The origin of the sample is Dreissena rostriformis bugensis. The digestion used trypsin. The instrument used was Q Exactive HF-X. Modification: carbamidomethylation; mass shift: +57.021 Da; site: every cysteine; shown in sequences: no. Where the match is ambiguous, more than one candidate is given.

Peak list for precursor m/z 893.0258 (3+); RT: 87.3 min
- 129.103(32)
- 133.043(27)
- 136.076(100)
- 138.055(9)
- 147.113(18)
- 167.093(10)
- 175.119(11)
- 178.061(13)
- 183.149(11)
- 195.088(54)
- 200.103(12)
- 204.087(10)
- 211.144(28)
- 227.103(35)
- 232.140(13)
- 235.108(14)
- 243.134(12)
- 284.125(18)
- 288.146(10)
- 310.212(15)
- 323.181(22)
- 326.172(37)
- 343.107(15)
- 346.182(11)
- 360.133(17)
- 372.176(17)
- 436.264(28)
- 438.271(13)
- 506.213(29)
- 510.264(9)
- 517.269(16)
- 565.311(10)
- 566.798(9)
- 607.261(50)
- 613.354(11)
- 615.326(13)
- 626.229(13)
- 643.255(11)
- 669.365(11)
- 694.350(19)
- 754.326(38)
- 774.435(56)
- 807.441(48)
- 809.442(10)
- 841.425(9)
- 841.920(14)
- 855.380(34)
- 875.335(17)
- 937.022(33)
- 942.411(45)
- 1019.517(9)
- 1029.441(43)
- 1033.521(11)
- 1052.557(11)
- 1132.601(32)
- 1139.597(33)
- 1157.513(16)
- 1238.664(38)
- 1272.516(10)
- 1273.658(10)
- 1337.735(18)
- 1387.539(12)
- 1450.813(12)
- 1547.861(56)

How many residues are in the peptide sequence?
The peptide has 23 residues.

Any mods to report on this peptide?
Nope.

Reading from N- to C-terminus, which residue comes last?
Arginine, i.e. R.

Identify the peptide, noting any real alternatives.
QACPDAYSYAYDDQSSTFTCNGR (0.99)

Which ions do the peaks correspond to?
133.04  C(cam) immonium
136.08  Y immonium
175.12  y1
200.10  b2
232.14  y2
284.13  int(PDA)
343.11  b3-NH3
346.18  y3
360.13  b3
506.21  y4
607.26  y5
626.23  b6-NH3
643.26  b6
754.33  y6
855.38  y7
875.34  b8-H2O
942.41  y8
1029.44  y9
1157.51  y10
1272.52  y11
1387.54  y12

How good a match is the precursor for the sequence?
Referenced to the computed m/z of 893.0237, the error is +2.3 ppm.

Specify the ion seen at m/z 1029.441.
m/z 1029.441 is assigned as y9, that is, the last 9 residues (SSTFTCNGR), charge 1+.

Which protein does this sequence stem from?
Thaumatin-like protein (DPMN_098694, A0A9D4LE47, Dreissena polymorpha), residues 205 to 227.

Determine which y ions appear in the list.
y1, y2, y3, y4, y5, y6, y7, y8, y9, y10, y11 and y12.